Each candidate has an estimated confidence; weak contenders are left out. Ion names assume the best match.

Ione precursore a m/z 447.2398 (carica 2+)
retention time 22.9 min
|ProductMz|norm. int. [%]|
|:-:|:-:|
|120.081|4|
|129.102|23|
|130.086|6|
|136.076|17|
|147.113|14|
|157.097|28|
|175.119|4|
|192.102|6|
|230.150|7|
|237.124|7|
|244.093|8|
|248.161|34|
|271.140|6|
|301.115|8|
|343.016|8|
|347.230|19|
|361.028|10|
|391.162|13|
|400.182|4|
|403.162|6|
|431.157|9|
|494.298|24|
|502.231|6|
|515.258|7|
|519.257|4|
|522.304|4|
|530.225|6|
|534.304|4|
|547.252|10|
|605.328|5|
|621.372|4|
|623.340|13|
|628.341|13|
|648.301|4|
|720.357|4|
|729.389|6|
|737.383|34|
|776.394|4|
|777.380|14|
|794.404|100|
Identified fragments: y1 +K (147.113), y2 +T (248.161), y3 +V (347.230), y4 +F (494.298), y5 +E (623.340), y6 +N (737.383), y7 +G (794.404), b2 +VG (157.097), b3 +N (271.140), b4 +E (400.182), b5 +F (547.252), y1-NH3 (130.086), y2-H2O (230.150), y5-H2O (605.328), y6-NH3 (720.357), y7-H2O (776.394), y7-NH3 (777.380), b5-NH3 (530.225), a2 (129.102), a5 (519.257), NE internal (244.093), GNE internal (301.115), NEF internal (391.162), imm(F) (120.081)
First choice: VGNEFVTK - secure
Molecular formula: C40H64N10O13
Calculated mass: 892.4654 Da
Mass error: -0.4 ppm
Bond coverage: 7 of 7
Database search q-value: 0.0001
Residues whose order the peaks leave open: none

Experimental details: The sample was prepared from Sus scrofa. Experimental condition: material: vocal fold; treatment: native (not decellularized). The proteins were cleaved with trypsin. For these measurements the instrument was Orbitrap Fusion.